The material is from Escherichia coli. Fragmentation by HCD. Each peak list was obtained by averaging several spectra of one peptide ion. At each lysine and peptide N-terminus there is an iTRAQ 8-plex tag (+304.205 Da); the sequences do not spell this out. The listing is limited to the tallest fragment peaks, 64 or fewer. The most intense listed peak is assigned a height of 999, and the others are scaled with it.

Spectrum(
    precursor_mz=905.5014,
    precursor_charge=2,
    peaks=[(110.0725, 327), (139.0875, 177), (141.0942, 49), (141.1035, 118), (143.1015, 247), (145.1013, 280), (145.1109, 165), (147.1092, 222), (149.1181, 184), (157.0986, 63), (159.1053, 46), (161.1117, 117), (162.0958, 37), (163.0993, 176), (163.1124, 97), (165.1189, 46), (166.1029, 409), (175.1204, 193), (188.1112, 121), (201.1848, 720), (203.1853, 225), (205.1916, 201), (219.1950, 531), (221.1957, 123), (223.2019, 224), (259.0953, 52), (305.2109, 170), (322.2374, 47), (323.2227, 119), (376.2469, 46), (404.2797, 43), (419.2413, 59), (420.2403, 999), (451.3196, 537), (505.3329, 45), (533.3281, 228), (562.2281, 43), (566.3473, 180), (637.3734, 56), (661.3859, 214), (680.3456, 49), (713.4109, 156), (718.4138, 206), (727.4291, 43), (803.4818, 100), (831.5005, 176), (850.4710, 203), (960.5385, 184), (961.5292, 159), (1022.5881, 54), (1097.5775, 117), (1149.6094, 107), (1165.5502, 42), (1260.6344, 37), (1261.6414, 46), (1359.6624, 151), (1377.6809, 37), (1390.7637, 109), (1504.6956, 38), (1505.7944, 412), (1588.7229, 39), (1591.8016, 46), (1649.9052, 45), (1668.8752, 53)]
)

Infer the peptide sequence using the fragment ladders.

Converting the precursor at m/z 905.5014 (2+) to neutral mass gives 1808.988 Da.

Starting from water plus a proton (19.018), the y series reads from the C-terminus:
y1 451.3196: +432.3018 = K(+304.21)
y2 566.3473: +115.0277 = D
y3 713.4109: +147.0636 = F
y4 850.4710: +137.0601 = H
y 1149.6094: +299.1384 = unidentified residues
y 1390.7637: +241.1543 = perhaps L/I + Q (order unknown)
Difference between MH+ and the last y ion: 419.23 = D with the terminal +304.21

b fragments, read from the N-terminus, starting with one proton (1.007):
b1 420.2403: +419.2330 = D with the terminal +304.21
b2 533.3281: +113.0878 = L/I
b3 661.3859: +128.0578 = Q
b4 718.4138: +57.0279 = G
b5 831.5005: +113.0867 = L/I
b6 960.5385: +129.0380 = E
b7 1097.5775: +137.0390 = H
b9 1359.6624: +262.0849 = perhaps D + F, or M + M (order unknown)
Final b -> MH+ less water: 432.32 = K(+304.21)

The peptide that matches is DIQGLEHFDK, with a calculated mass of 1808.988 Da. The ladders do not distinguish L from I.

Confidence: confident, 99%
Explained peaks: 451.32 = y1, 566.35 = y2, 713.41 = y3, 850.47 = y4, 1149.61 = y7, 1390.76 = y9, 420.24 = b1, 533.33 = b2, 661.39 = b3, 718.41 = b4, 831.50 = b5, 960.54 = b6, 1097.58 = b7, 1359.66 = b9, 680.35 = b9++, 961.53 = y5-H2O, 1260.63 = y8-NH3, 505.33 = a2, 110.07 = H immonium, 305.21 = whole tag, 1261.64 = y8-NH3 isotope